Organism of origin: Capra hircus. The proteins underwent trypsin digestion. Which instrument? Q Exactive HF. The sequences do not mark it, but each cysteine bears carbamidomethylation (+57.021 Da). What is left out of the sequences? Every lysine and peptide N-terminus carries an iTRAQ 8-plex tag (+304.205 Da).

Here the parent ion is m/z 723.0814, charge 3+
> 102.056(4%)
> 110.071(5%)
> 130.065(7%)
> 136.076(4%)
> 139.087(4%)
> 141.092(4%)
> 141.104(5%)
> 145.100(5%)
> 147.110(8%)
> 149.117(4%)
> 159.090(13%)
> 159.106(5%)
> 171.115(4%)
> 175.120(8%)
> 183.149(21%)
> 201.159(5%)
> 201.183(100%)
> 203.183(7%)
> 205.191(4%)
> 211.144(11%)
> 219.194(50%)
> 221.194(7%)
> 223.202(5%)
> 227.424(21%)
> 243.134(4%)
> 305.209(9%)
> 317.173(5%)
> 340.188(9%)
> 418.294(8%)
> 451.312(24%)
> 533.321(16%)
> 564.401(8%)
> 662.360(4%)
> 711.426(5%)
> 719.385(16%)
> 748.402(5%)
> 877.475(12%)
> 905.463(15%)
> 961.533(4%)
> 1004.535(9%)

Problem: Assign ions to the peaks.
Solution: E immonium = 102.056 | W immonium = 159.090 | intact tag = 305.209 | internal-PLE = 340.188 | b1 = 418.294 | y1 = 451.312 | b2 = 533.321 | y2 = 564.401 | b3 = 662.360 | y3 = 711.426 | b4 = 719.385 | b5 = 905.463 | b6 = 1004.535

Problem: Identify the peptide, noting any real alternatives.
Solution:
  LDEGWVPLEIM(+15.99)IK - very high

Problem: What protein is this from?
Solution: La ribonucleoprotein (SSB, A0A452FPL3), residues 42 to 54 (other genes whose proteins hold it: 1).